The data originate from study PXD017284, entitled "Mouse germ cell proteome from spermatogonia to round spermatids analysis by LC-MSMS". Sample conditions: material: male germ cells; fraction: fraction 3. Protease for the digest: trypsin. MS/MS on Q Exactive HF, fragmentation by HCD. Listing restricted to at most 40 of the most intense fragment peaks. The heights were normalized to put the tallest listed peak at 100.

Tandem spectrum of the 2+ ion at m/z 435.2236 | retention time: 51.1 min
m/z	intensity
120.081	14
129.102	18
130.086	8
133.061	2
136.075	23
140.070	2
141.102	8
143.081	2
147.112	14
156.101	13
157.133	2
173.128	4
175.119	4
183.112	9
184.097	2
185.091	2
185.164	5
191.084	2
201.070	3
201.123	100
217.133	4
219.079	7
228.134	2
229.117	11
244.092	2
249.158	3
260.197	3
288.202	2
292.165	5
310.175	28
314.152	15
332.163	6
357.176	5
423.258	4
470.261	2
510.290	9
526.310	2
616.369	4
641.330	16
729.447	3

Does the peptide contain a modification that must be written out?
Negative.

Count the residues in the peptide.
Its length is 7 residues.

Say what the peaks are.
147.112 [y1], 310.175 [y2], 423.258 [y3], 510.290 [y4], 641.330 [y5], 229.117 [b2], 129.102 [y1-H2O], 130.086 [y1-NH3], 292.165 [y2-H2O], 201.123 [a2], 332.163 [a3], 191.084 [int MS-CO], 201.070 [int MS-H2O], 219.079 [int MS], 136.075 [imm. Y]

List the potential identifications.
1. DIMSIYK 99%

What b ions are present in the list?
b2.

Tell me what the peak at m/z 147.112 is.
m/z 147.112 is y1: the last residue (K), charge 1+.